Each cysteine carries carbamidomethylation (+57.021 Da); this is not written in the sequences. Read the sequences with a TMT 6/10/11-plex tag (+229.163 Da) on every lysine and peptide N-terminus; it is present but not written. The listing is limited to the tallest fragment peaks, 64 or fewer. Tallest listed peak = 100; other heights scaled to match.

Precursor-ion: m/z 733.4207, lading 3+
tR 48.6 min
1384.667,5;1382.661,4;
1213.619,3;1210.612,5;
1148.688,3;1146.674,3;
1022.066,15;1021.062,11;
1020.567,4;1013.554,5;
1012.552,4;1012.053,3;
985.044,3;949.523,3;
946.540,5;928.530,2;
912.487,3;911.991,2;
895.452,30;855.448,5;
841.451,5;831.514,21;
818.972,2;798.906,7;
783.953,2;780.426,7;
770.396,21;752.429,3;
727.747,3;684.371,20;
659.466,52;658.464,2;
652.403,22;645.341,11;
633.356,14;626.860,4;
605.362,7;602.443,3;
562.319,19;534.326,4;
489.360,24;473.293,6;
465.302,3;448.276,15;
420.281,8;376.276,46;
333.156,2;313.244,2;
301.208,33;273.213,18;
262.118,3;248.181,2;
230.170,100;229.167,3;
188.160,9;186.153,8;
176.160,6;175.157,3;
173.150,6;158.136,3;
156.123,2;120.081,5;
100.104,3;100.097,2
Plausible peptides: {"AFNAFDKDGDGIIK": "near certain, 99%"}
Monoisotopic mass: 2197.2352 Da | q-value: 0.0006 | Protein's organism: Mus musculus | Residues whose order the peaks leave open: G9-D10
Annotation:
| m/z | ion |
|---|---|
| 230.170 | whole tag |
| 659.466 | y4+ |
| 376.276 | y1+ |
| 301.208 | b1+ |
| 895.452 | b6+ |
| 489.360 | y2+ |
| 652.403 | y8++ |
| 770.396 | b10++ |
| 831.514 | y6+ |
| 684.371 | b8++ |
| 562.319 | b3+ |
| 273.213 | a1+ |
| 448.276 | b2+ |
| 633.356 | b4+ |
| 645.341 | internal-DKDG |
| 420.281 | a2+ |
| 798.906 | b11++ |
| 605.362 | a4+ |
| 780.426 | b5+ |
| 473.293 | internal-DK |
| 855.448 | b12++ |
| 946.540 | y7+ |
| 120.081 | imm F |
| 626.860 | b7++ |
| 534.326 | a3+ |
| 602.443 | y3+ |
| 752.429 | a5+ |
| 727.747 | precursor-NH3+++ |
| 912.487 | b13++ isotope |
| 949.523 | y13++ |
| 262.118 | internal-FN |
| 333.156 | internal-FNA |
| 818.972 | y11++ |
| 928.530 | y7-H2O+ |
| 911.991 | b13++ |

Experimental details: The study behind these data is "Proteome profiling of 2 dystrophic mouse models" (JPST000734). The analysed material came from Mus musculus. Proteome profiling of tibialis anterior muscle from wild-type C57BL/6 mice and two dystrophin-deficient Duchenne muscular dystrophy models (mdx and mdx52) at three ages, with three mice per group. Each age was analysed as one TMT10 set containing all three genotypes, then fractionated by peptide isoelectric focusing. Recorded for this sample: strain: C57BL/6 background; material: tibialis anterior muscle; health: mixed: healthy and Duchenne muscular dystrophy models; time: 16 weeks of age; multiplexed genotypes: wild type, mdx, mdx52 (3 mice each); fraction: IEF fraction 48. Protease for the digest: trypsin. Mass spectrometer: Q Exactive. Fragmentation method: HCD.